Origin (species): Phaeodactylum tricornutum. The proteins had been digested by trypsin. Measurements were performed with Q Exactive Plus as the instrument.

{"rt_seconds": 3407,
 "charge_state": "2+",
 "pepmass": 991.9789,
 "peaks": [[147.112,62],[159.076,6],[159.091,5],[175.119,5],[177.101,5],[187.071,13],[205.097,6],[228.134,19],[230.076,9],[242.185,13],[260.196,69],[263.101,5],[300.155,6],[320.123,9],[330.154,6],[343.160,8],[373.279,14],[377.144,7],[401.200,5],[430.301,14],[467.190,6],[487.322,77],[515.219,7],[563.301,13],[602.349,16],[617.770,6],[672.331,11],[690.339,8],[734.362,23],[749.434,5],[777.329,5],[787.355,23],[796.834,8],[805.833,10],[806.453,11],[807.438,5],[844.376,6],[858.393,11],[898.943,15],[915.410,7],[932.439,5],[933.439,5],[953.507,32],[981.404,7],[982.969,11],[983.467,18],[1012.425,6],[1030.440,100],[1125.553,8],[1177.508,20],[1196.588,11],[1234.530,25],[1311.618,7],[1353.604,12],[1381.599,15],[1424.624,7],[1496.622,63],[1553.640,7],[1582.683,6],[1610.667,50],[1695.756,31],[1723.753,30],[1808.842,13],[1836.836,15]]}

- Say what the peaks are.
  y1: 147.112
y2: 260.196
y3: 373.279
y4: 430.301
y5: 487.322
y6: 602.349
y9: 953.507
y11: 1125.553
y12: 1196.588
y13: 1311.618
y14++: 734.362
y17++: 898.943
b2: 187.071
b3: 300.155
b4: 401.200
b6: 672.331
b7: 787.355
b8: 858.393
b9: 915.410
b10: 1030.440
b11: 1177.508
b12: 1234.530
b12++: 617.770
b13: 1381.599
b14: 1496.622
b15: 1553.640
b15++: 777.329
b16: 1610.667
b16++: 805.833
b17: 1723.753
b18: 1836.836
y2-H2O: 242.185
b10-H2O: 1012.425
b16-H2O++: 796.834
a2: 159.076
a13: 1353.604
a17: 1695.756
a18: 1808.842
precursor-H2O++: 982.969
precursor-NH3++: 983.467
internal FG-CO: 177.101
internal FG: 205.097
internal GGL: 228.134
internal DGG: 230.076
internal DF: 263.101
internal GDF: 320.123
internal DGGL: 343.160
internal GDFG: 377.144
internal DFGF: 467.190

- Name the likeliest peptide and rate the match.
  GELTDRDAGDFGFDGGLLK, firm, 99%

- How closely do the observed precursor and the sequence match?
  The calculated m/z comes out at 991.9763, for an error of +2.6 ppm.

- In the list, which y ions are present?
  y1, y2, y3, y4, y5, y6, y9, y11, y12, y13, y14 and y17.

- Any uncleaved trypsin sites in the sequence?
  The enzyme failed to cut after R6, giving a count of 1.

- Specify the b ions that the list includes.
  b2, b3, b4, b6, b7, b8, b9, b10, b11, b12, b13, b14, b15, b16, b17 and b18.